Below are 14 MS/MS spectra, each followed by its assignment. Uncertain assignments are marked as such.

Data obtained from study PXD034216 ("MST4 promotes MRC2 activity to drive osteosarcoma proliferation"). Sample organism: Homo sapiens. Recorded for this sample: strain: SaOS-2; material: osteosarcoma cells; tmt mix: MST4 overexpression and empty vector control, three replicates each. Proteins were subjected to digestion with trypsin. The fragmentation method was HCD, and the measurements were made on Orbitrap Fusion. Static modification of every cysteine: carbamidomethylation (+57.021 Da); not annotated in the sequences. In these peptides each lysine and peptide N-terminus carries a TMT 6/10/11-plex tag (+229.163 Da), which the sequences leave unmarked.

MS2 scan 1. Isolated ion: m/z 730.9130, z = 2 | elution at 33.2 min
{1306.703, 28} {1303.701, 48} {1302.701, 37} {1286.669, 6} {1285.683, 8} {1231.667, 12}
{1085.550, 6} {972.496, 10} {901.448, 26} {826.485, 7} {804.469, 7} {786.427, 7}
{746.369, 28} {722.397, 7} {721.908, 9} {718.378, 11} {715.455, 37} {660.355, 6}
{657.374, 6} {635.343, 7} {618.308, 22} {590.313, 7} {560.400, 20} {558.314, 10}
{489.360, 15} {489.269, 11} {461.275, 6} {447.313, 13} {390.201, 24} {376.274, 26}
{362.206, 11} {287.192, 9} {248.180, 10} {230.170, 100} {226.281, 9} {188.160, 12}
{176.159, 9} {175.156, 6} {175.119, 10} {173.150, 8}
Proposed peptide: CVEQPELK
How sure: confident, 99%
Ions assigned: {"y1 +K": 376.274, "y2 +L": 489.360, "y4 +PE": 715.455, "b1 +C": 390.201, "b2 +V": 489.269, "b3 +E": 618.308, "b4 +Q": 746.369, "b7 +PEL": 1085.550, "y5-NH3": 826.485, "a1": 362.206, "a2": 461.275, "a3": 590.313, "a4": 718.378, "p-H2O++": 721.908, "p-NH3++": 722.397, "tag ion": 230.170}

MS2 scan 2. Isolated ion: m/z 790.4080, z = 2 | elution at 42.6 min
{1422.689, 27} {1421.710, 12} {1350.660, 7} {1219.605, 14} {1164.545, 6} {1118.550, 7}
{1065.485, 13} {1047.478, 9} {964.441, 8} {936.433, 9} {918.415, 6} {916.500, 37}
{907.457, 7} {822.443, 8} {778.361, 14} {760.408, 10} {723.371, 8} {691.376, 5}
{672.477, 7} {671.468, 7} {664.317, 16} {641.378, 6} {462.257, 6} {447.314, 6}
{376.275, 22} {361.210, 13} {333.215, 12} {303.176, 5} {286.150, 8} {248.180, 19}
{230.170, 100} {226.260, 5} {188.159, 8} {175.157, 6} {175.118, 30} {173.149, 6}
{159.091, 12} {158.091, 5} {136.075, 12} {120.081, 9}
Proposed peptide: MTSDGGWTVIQR
How sure: confident, 99%
Ions assigned: {"y1 +R": 175.118, "y2 +Q": 303.176, "y8": 916.500, "y10 +SD": 1118.550, "y11 +T": 1219.605, "b1 +M": 361.210, "b2 +T": 462.257, "b4 +SD": 664.317, "b6 +GG": 778.361, "b7 +W": 964.441, "b8 +T": 1065.485, "b9 +V": 1164.545, "y1-NH3": 158.091, "y2-NH3": 286.150, "b8-H2O": 1047.478, "a1": 333.215, "imm. W": 159.091, "tag ion": 230.170}

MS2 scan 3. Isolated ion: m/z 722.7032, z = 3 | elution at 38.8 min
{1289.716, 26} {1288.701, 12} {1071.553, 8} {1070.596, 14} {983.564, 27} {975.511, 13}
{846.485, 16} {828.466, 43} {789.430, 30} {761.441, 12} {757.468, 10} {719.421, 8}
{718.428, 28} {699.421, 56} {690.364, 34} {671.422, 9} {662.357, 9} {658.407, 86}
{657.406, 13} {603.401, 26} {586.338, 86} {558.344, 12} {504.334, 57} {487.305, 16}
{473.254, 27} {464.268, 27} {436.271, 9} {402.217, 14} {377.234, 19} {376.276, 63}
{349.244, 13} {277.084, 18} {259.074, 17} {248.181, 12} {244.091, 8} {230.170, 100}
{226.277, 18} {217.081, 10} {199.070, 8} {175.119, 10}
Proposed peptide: GDALIEM(ox)ESEQDVQK
How sure: confident, 99%
Ions assigned: {"y1 +K": 376.276, "y2 +Q": 504.334, "y3 +V": 603.401, "y4 +D": 718.428, "y5 +Q": 846.485, "b2 +GD": 402.217, "b3 +A": 473.254, "b4 +L": 586.338, "b5 +I": 699.421, "b6 +E": 828.466, "y2-NH3": 487.305, "a4": 558.344, "a5": 671.422, "int(ES-H2O)": 199.070, "int(ES)": 217.081, "int(QD)": 244.091, "int(EM(ox)-H2O)": 259.074, "int(EM(ox))": 277.084, "tag ion": 230.170}

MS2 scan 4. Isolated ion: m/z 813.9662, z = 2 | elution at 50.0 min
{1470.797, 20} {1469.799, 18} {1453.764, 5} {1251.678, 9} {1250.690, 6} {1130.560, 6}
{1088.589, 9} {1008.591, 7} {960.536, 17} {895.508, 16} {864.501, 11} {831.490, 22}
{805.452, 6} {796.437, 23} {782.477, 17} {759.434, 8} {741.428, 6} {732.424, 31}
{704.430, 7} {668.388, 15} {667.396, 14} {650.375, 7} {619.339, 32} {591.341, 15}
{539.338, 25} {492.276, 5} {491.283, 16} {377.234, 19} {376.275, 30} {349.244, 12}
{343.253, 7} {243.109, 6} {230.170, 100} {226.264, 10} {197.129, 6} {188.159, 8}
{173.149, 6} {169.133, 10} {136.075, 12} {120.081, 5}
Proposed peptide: FNQLVEQYK
How sure: confident, 99%
Ions assigned: {"y1 +K": 376.275, "y2 +Y": 539.338, "y3 +Q": 667.396, "y4 +E": 796.437, "y5 +V": 895.508, "y6 +L": 1008.591, "y8 +NQ": 1250.690, "b1 +F": 377.234, "b2 +N": 491.283, "b3 +Q": 619.339, "b4 +L": 732.424, "b5 +V": 831.490, "b6 +E": 960.536, "b7 +Q": 1088.589, "y3-NH3": 650.375, "a1": 349.244, "a3": 591.341, "a4": 704.430, "p-NH3++": 805.452, "int(NQ)": 243.109, "imm. F": 120.081, "imm. Y": 136.075, "tag ion": 230.170}

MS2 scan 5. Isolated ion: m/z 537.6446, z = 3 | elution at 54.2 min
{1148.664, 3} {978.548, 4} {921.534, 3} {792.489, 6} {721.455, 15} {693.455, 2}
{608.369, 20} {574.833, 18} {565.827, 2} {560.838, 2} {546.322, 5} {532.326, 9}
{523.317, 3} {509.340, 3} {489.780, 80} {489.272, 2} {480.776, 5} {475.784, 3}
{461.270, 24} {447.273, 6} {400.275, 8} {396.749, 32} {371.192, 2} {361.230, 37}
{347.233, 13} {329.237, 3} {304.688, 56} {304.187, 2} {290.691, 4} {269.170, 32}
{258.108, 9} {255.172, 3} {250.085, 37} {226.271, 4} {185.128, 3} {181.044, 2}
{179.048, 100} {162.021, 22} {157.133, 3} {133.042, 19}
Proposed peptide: IHGLAAPDIGVYR
How sure: leaning, 70%
Other possibilities: IHGALAPDIGVYR, doubtful, 10%
Ions assigned (top candidate): {"b3++ +IHG": 269.170, "b5 +LA": 721.455, "b5++": 361.230, "b6 +A": 792.489, "b6++": 396.749, "a3": 509.340, "a5": 693.455}

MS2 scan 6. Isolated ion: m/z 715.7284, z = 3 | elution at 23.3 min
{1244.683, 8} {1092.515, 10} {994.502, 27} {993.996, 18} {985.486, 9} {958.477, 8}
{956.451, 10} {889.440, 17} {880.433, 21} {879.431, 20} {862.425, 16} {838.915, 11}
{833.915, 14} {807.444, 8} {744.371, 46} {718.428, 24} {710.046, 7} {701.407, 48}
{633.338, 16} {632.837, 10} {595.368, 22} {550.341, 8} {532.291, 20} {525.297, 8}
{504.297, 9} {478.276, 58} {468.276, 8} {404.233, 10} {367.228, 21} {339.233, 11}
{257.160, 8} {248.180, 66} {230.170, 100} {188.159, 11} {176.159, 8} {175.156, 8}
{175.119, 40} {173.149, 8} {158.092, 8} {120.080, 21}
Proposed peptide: SSQPDPDKNPASSK
How sure: fairly confident, 90%
Ions assigned: {"y3 +SSK": 550.341, "y5 +PA": 718.428, "y7++ +KN": 595.368, "y9++ +PD": 701.407, "y11++ +PD": 807.444, "b2 +SS": 404.233, "b3 +Q": 532.291, "b5 +PD": 744.371, "b7 +PD": 956.451, "a3": 504.297, "tag ion": 230.170}

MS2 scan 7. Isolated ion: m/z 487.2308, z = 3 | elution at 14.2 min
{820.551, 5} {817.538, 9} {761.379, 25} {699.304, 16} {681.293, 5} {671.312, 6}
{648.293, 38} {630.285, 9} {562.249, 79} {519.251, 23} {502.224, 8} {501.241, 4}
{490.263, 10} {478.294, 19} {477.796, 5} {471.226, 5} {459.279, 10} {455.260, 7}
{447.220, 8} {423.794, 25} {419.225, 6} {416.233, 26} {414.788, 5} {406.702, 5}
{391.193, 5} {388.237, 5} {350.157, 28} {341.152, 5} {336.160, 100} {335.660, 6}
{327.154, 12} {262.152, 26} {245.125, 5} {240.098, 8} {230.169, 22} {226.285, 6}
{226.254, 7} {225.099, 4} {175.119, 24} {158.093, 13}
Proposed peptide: GCDHLEQESR
How sure: confident, 99%
Ions assigned: {"y1 +R": 175.119, "y2 +S": 262.152, "y3 +E": 391.193, "y4 +Q": 519.251, "y5 +E": 648.293, "y6 +L": 761.379, "b2 +GC": 447.220, "b3 +D": 562.249, "b4 +H": 699.304, "b4++": 350.157, "b5++ +L": 406.702, "y1-NH3": 158.093, "y2-NH3": 245.125, "y4-H2O": 501.241, "y4-NH3": 502.224, "y5-H2O": 630.285, "b4-H2O": 681.293, "b4-H2O++": 341.152, "a2": 419.225, "a4": 671.312, "tag ion": 230.169}

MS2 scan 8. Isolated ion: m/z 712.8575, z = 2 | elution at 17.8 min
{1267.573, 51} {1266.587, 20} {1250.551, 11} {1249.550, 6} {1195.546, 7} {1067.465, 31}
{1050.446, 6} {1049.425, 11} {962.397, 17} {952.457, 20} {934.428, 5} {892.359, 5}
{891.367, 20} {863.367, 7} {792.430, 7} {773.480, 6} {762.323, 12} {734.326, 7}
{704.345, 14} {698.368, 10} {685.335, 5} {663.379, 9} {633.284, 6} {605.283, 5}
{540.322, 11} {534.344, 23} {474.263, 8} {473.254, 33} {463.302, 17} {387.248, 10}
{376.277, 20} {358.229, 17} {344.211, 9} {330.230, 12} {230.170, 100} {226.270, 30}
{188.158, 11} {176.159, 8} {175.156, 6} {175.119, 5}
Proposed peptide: QDCEEASK
How sure: confident, 99%
Ions assigned: {"y1 +K": 376.277, "y2 +S": 463.302, "y3 +A": 534.344, "y4 +E": 663.379, "y5 +E": 792.430, "y6 +C": 952.457, "b1 +Q": 358.229, "b2 +D": 473.254, "b3 +C": 633.284, "b4 +E": 762.323, "b5 +E": 891.367, "b6 +A": 962.397, "b7 +S": 1049.425, "y7-NH3": 1050.446, "a1": 330.230, "a3": 605.283, "p-NH3++": 704.345, "tag ion": 230.170}

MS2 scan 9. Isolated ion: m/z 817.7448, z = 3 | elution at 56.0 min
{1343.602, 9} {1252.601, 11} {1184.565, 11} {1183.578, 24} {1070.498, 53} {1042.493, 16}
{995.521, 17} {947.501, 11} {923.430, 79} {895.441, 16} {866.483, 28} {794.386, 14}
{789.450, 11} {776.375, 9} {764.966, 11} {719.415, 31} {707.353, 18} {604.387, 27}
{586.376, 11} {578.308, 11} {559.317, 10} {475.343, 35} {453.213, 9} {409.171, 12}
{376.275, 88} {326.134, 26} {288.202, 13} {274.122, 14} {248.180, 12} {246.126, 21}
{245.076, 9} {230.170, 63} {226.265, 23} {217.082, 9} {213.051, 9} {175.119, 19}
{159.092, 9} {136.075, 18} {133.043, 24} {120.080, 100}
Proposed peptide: YGQESEFLCLEFDEVK
How sure: confident, 99%
Ions assigned: {"y1 +K": 376.275, "y2 +V": 475.343, "y3 +E": 604.387, "y4 +D": 719.415, "y5 +F": 866.483, "y6 +E": 995.521, "b3 +YGQ": 578.308, "b4 +E": 707.353, "b5 +S": 794.386, "b6 +E": 923.430, "b7 +F": 1070.498, "b8 +L": 1183.578, "b9 +C": 1343.602, "y3-H2O": 586.376, "b5-H2O": 776.375, "int(ES)": 217.082, "int(DE)": 245.076, "int(LC-CO)": 246.126, "int(LC)": 274.122, "imm. F": 120.080, "imm. C(cam)": 133.043, "imm. Y": 136.075, "tag ion": 230.170}

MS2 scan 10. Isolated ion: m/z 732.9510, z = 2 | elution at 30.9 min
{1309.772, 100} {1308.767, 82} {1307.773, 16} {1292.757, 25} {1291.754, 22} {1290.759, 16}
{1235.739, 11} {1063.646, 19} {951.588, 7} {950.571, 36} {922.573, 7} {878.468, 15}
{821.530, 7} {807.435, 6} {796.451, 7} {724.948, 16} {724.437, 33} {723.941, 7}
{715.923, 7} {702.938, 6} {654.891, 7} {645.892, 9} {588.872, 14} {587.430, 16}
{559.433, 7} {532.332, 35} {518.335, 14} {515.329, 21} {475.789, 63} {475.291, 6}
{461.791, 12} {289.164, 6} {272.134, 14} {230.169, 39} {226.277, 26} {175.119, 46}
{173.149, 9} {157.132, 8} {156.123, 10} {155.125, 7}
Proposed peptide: KAYEIINR
How sure: tentative, 40%
Other possibilities: KAYIEINR, doubtful, 35%
Ions assigned (top candidate): {"y1 +R": 175.119, "y2 +N": 289.164, "y4 +II": 515.329, "y6 +YE": 807.435, "y7 +A": 878.468, "b1 +K": 587.430, "b3 +AY": 821.530, "b4 +E": 950.571, "b4++": 475.789, "b5 +I": 1063.646, "b5++": 532.332, "b6++ +I": 588.872, "b7++ +N": 645.892, "y2-NH3": 272.134, "a1": 559.433, "a4": 922.573, "p-H2O++": 723.941, "p-NH3++": 724.437, "tag ion": 230.169}

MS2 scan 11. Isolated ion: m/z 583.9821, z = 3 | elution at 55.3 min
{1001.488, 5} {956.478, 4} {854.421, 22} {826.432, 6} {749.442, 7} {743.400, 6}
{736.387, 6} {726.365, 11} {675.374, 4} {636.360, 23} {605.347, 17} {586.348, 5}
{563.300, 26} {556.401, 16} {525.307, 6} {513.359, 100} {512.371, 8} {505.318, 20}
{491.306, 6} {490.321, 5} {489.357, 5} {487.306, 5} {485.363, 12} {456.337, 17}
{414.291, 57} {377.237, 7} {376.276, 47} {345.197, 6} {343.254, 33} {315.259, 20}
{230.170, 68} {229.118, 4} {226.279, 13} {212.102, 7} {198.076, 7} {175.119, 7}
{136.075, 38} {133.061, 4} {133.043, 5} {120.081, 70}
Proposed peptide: FGEYQFLMEK
How sure: confident, 99%
Ions assigned: {"y1 +K": 376.276, "y2 +E": 505.318, "y3 +M": 636.360, "y4 +L": 749.442, "b1 +F": 377.237, "b3 +GE": 563.300, "b4 +Y": 726.365, "b5 +Q": 854.421, "b6 +F": 1001.488, "y2-H2O": 487.306, "a5": 826.432, "imm. F": 120.081, "imm. Y": 136.075, "tag ion": 230.170}

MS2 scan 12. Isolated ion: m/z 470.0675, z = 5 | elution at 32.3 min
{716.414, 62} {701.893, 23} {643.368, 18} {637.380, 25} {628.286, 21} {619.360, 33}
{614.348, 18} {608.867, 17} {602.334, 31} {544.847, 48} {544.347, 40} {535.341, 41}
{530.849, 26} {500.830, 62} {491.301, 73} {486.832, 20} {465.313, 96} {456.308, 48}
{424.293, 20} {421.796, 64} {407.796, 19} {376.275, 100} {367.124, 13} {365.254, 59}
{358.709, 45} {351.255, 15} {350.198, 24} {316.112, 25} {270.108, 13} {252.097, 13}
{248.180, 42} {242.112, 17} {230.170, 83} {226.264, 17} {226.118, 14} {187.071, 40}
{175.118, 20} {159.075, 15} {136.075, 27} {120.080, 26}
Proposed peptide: KAALSASEGEEVPQDK
How sure: confident, 99%
Ions assigned: {"y1 +K": 376.275, "y2 +D": 491.301, "y3 +Q": 619.360, "y4 +P": 716.414, "y4++": 358.709, "b3++ +KAA": 365.254, "b4++ +L": 421.796, "b5++ +S": 465.313, "b6++ +A": 500.830, "b7++ +S": 544.347, "b8++ +E": 608.867, "b9++ +G": 637.380, "b10++ +E": 701.893, "y3-NH3": 602.334, "y4-NH3++": 350.198, "b5-H2O++": 456.308, "b7-H2O++": 535.341, "int(SA)": 159.075, "int(EG)": 187.071, "int(PQ)": 226.118, "int(EGE)": 316.112, "tag ion": 230.170, "b7++ iso1": 544.847}

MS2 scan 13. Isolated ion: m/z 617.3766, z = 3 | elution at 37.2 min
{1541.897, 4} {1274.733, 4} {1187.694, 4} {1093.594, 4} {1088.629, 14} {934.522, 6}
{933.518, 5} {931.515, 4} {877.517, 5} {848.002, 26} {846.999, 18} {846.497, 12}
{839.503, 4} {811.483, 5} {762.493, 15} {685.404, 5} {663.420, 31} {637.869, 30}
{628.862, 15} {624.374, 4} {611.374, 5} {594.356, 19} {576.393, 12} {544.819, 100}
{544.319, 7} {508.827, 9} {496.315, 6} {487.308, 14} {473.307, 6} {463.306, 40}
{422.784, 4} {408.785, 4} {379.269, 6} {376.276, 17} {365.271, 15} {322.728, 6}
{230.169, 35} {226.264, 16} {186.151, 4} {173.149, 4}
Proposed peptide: KGLSEDVSISK
How sure: confident, 99%
Ions assigned: {"y1 +K": 376.276, "y2 +S": 463.306, "y3 +I": 576.393, "y4 +S": 663.420, "y5 +V": 762.493, "y6 +D": 877.517, "y8 +SE": 1093.594, "b2++ +KG": 322.728, "b3++ +L": 379.269, "b4++ +S": 422.784, "b5++ +E": 487.308, "b6 +D": 1088.629, "b6++": 544.819, "b7 +V": 1187.694, "b7++": 594.356, "b8 +S": 1274.733, "b8++": 637.869, "b8-H2O++": 628.862, "b9-H2O++": 685.404, "p-H2O+++": 611.374, "tag ion": 230.169}

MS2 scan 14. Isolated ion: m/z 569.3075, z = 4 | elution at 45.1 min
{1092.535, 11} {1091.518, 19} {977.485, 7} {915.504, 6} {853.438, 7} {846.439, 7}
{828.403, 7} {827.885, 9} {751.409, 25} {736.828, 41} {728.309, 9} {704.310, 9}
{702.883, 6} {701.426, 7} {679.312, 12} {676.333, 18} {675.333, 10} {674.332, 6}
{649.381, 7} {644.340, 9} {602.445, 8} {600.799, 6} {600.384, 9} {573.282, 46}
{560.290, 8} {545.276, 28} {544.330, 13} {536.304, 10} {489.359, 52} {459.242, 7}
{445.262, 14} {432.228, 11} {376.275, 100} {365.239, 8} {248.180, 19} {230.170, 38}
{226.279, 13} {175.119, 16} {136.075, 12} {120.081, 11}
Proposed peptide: EGEVTTMNHEDLSLLK
How sure: confident, 99%
Ions assigned: {"y1 +K": 376.275, "y2 +L": 489.359, "y3 +L": 602.445, "y9++": 649.381, "b3 +EGE": 545.276, "b4 +V": 644.340, "b6 +TT": 846.439, "b7 +M": 977.485, "b8 +N": 1091.518, "b10++ +HE": 679.312, "b11++ +D": 736.828, "b11-NH3++": 728.309, "b13-H2O++": 827.885, "tag ion": 230.170}